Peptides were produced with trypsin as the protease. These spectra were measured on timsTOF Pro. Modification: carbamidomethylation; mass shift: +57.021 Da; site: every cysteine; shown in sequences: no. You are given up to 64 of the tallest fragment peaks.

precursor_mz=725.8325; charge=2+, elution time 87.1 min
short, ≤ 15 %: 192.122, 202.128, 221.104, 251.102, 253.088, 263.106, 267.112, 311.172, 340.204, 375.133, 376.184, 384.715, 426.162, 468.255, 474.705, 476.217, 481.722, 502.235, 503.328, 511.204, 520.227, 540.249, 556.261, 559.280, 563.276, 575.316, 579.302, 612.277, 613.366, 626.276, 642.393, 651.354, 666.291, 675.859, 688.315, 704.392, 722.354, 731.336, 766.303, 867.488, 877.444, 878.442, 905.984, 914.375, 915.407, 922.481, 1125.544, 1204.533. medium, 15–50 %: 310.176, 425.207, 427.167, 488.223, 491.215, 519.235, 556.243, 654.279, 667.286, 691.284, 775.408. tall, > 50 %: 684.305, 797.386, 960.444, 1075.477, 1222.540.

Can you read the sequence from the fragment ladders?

Since the precursor at m/z 725.8325 has charge 2+, its neutral mass is 1449.650 Da.

The y ladder begins at 19.018 (water plus a proton) and is read from the C-terminus:
y2 310.176: +291.158 = maybe K + Y; order not shown
y3 425.207: +115.031 = D
y4 556.243: +131.036 = M
y5 684.305: +128.062 = Q
y6 797.386: +113.081 = L/I
y7 960.444: +163.058 = Y
y8 1075.477: +115.033 = D
y9 1222.540: +147.063 = F
Last y -> MH+ (whole peptide): 228.12 = maybe D + L/I, or E + V; order not shown

b-ion ladder, read starting at the N-terminus, from a single proton (1.007):
b 376.184: +375.177 = a gap, left open
b 491.215: +115.031 = D
b 654.279: +163.064 = Y

Result: [228.12]FDYLQMD[291.158], incomplete where a mass is shown. Leu and Ile weigh the same, so both are written L.

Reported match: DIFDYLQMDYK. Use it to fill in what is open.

- DI: calculated 228.111, observed 228.12
- YK: calculated 291.158, observed 291.158
Peptide mass: 1449.649 Da (calculated).

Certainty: 0.99
Peak labels: y2 = 310.176, internal QMD = 375.133, b3 = 376.184, y3 = 425.207, b4 = 491.215, y4 = 556.243, b5 = 654.279, y5-H2O = 666.291, y5-NH3 = 667.286, y5 = 684.305, y6 = 797.386, y7 = 960.444, y8 = 1075.477, y9-H2O = 1204.533, y9 = 1222.540